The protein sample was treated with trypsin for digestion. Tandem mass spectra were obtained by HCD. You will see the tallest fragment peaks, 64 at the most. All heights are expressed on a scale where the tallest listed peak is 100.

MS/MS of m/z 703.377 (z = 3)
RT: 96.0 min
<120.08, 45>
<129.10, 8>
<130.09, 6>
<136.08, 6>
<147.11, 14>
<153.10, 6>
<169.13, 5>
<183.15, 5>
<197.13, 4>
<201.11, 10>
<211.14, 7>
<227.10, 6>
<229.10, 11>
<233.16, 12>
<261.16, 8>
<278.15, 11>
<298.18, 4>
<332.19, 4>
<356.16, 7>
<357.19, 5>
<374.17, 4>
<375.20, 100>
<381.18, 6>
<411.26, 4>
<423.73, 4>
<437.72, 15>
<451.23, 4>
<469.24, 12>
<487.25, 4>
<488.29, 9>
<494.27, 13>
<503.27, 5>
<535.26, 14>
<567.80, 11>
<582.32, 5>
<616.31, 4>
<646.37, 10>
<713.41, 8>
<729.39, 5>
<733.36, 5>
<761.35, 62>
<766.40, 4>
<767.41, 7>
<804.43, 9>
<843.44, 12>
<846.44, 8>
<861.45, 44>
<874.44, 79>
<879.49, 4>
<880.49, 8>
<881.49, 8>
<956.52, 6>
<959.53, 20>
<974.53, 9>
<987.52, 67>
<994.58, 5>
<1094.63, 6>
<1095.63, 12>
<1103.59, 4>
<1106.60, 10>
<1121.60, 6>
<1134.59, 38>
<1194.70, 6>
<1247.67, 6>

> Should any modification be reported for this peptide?
No, none.

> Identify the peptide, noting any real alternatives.
- RSQYPEIIFLGTGSAIPMK	0.99

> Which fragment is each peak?
y1 = 147.11, y2 = 278.15, y3 = 375.20, y4 = 488.29, y8 = 804.43, y9 = 861.45, y10 = 974.53, y11 = 1121.60, b4 = 535.26, b6 = 761.35, b6 2+ = 381.18, b7 = 874.44, b7 2+ = 437.72, b8 = 987.52, b8 2+ = 494.27, b9 = 1134.59, b9 2+ = 567.80, b10 = 1247.67, y1-H2O = 129.10, y1-NH3 = 130.09, y3-H2O = 357.19, y9-H2O = 843.44, y10-H2O = 956.52, y11-H2O = 1103.59, b14-H2O 2+ = 766.40, a6 = 733.36, a7 = 846.44, a8 = 959.53, a9 = 1106.60, int(IP-CO) = 183.15, int(PM-CO) = 201.11, int(IP) = 211.14, int(PE) = 227.10, int(PM) = 229.10, int(IF-CO) = 233.16, int(IF) = 261.16, imm. F = 120.08, imm. Y = 136.08